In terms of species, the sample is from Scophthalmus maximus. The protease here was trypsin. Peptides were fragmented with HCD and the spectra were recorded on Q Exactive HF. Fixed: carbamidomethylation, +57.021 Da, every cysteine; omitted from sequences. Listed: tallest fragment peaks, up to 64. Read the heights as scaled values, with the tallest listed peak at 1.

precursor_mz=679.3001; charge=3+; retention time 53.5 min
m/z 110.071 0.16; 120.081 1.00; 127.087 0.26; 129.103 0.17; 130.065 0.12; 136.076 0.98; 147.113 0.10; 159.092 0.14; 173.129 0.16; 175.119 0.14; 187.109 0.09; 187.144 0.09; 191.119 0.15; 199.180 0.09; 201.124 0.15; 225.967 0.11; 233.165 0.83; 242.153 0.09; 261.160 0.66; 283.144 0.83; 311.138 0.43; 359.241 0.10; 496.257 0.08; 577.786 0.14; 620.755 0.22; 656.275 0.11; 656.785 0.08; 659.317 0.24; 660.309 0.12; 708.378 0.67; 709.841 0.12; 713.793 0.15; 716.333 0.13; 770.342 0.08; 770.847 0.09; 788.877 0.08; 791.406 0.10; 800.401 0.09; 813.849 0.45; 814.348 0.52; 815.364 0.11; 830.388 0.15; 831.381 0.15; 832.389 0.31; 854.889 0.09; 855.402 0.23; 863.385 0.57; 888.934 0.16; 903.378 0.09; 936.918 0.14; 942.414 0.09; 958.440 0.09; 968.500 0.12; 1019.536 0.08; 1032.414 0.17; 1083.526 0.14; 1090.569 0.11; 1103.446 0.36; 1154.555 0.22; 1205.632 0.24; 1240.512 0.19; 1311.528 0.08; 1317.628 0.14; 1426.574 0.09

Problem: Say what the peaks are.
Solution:
175.119,y1 +R
903.378,y6
1032.414,y7 +E
1103.446,y8 +A
1240.512,y9 +H
620.755,y9^2
1311.528,y10 +A
656.275,y10^2
1426.574,y11 +D
713.793,y11^2
770.342,y12^2 +I
813.849,y13^2 +S
863.385,y14^2 +V
936.918,y15^2 +F
311.138,b2 +YF
283.144,a2
173.129,int(SI-CO)
187.109,int(VS)
201.124,int(SI)
110.071,imm H
120.081,imm F
136.076,imm Y
770.847,y12^2+i
814.348,y13^2+i

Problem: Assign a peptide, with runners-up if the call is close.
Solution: YFVSIDAHAEECFYER (confidence 99%)